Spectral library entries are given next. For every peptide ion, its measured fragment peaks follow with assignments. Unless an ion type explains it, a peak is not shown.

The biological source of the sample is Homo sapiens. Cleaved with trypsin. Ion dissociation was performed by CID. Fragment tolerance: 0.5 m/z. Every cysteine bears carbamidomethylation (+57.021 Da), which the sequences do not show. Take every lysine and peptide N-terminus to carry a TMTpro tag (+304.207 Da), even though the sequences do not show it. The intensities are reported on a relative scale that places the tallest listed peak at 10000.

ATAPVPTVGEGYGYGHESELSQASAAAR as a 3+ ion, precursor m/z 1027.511
[376.2] 1270 <b1>;
[477.3] 1205 <b2>;
[546.3] 997 <y6>;
[548.3] 3171 <b3>;
[549.2] 1176 <b3 iso1>;
[716.5] 1321 <a5>;
[744.5] 10000 <b5>;
[745.5] 5044 <b5 iso1>;
[761.4] 3110 <y8>;
[762.4] 1746 <y8 iso1>;
[817.3] 1042 <y16++>;
[874.5] 2164 <y9>;
[899.4] 1064 <y17++>;
[927.9] 1697 <y18++>;
[942.6] 1022 <b7>;
[985.5] 2164 <y10-H2O>;
[996.0] 1157 <b17++>;
[1003.5] 1141 <y10>;
[1011.6] 3325 <y20-H2O++>;
[1041.6] 1138 <b8>;
[1090.6] 4177 <y11>;
[1091.6] 3540 <y11 iso1>;
[1219.6] 2249 <y12>;
[1227.6] 1196 <b10>;
[1268.1] 1609 <b22++>;
[1356.7] 1011 <y13>;
[1413.6] 2152 <y14>;
[1633.8] 1139 <y16>
Probability correct: 0.99

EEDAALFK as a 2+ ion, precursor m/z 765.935
[434.3] 2098 <b1>;
[451.4] 5039 <y1>;
[452.3] 640 <y1 iso1>;
[563.3] 1613 <b2>;
[598.4] 6357 <y2>;
[599.3] 1809 <y2 iso1>;
[678.4] 10000 <b3>;
[679.4] 1705 <b3 iso1>;
[711.5] 4197 <y3>;
[712.5] 1381 <y3 iso1>;
[749.4] 4802 <b4>;
[750.5] 1194 <b4 iso1>;
[756.9] 2788 <precursor-H2O++>;
[782.5] 2145 <y4>;
[783.5] 1078 <y4 iso1>;
[820.4] 5239 <b5>;
[821.4] 1086 <b5 iso1>;
[853.6] 8691 <y5>;
[854.5] 1908 <y5 iso1>;
[933.5] 6099 <b6>;
[934.5] 1577 <b6 iso1>;
[968.6] 1729 <y6>;
[969.6] 545 <y6 iso1>;
[1052.5] 560 <a7>;
[1080.6] 4075 <b7>;
[1081.5] 1050 <b7 iso1>;
[1097.6] 2444 <y7>;
[1098.5] 1105 <y7 iso1>
Probability correct: 0.99

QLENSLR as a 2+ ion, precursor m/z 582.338
[175.1] 1792 <y1>;
[358.2] 763 <y3-NH3>;
[433.3] 4092 <b1>;
[434.1] 794 <b1 iso1>;
[472.2] 1200 <y4-NH3>;
[489.3] 6932 <y4>;
[518.4] 3675 <a2>;
[546.3] 2946 <b2>;
[573.8] 10000 <precursor-H2O++>;
[618.2] 1089 <y5>;
[647.4] 852 <a3>;
[675.3] 6303 <b3>;
[731.4] 2785 <y6>;
[732.3] 914 <y6 iso1>;
[789.3] 2622 <b4>;
[790.3] 1054 <b4 iso1>;
[858.4] 1197 <b5-H2O>;
[876.5] 2859 <b5>;
[971.5] 1571 <b6-H2O>;
[989.5] 4040 <b6>;
[990.5] 1675 <b6 iso1>
Probability correct: 0.99